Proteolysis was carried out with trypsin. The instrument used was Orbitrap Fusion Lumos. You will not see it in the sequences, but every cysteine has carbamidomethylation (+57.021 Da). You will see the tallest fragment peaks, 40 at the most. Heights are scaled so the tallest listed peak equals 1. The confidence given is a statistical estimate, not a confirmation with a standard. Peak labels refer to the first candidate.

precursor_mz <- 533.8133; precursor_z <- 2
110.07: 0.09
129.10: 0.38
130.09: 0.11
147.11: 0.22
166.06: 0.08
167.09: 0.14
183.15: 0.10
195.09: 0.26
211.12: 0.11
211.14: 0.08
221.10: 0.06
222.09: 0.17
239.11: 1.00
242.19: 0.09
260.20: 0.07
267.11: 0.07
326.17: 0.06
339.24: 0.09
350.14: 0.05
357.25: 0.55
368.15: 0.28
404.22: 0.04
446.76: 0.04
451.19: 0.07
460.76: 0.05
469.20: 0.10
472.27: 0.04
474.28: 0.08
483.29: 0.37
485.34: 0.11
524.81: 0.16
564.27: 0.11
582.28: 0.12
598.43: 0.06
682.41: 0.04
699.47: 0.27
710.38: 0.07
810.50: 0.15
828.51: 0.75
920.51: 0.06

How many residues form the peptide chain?
The peptide has 9 residues.

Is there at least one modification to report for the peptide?
None.

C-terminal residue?
Lysine (K).

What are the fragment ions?
110.07 = H immonium, 129.10 = y1-18, 130.09 = y1-17, 147.11 = y1, 183.15 = int PL-28, 211.12 = a2, 211.14 = int PL, 221.10 = b2-18, 239.11 = b2, 242.19 = y2-18, 260.20 = y2, 267.11 = int HE, 339.24 = y3-18, 350.14 = b3-18, 357.25 = y3, 368.15 = b3, 404.22 = b7^2, 451.19 = b4-18, 460.76 = b8^2, 469.20 = b4, 472.27 = int ETLK, 474.28 = y8-18^2, 483.29 = y8^2, 485.34 = y4, 524.81 = precursor-18^2, 564.27 = b5-18, 582.28 = b5, 598.43 = y5, 699.47 = y6, 710.38 = b6, 810.50 = y7-18, 828.51 = y7, 920.51 = b8

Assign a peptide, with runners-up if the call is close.
THETLKPLK
Estimated confidence: 99%

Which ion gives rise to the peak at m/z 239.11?
m/z 239.11 corresponds to b2, i.e. the first 2 residues (TH), charge 1+.